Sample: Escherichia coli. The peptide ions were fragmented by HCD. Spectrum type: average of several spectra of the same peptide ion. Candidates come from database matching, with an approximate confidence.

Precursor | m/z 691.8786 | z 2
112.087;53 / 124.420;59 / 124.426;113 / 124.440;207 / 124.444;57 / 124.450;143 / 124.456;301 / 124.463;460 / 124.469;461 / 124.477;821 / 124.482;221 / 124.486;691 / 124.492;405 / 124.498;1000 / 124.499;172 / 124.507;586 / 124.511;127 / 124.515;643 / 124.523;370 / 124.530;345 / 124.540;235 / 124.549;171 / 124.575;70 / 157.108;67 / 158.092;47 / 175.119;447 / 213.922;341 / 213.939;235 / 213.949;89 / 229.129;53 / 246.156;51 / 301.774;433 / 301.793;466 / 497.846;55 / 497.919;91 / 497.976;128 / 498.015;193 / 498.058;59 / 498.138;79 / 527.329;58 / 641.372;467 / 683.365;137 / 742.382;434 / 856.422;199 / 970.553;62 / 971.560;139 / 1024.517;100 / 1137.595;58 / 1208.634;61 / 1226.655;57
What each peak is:
* 175.12 = y1+ +R
* 246.16 = y2+ +A
* 527.33 = y5+ +PAI
* 641.37 = y6+ +N
* 1226.66 = y11+
* 742.38 = b6+
* 856.42 = b7+ +N
* 1024.52 = b9+ +PA
* 1137.60 = b10+ +I
* 1208.63 = b11+ +A
* 157.11 = y1-H2O+
* 158.09 = y1-NH3+
* 229.13 = y2-NH3+
* 683.37 = p-NH3++
* 112.09 = immonium R-NH3
First choice: RLTQQDNPAIAR (confidence 0.99)
Cleavages seen: 6 of 11; Order taken from the database: L2-D6, P8-A9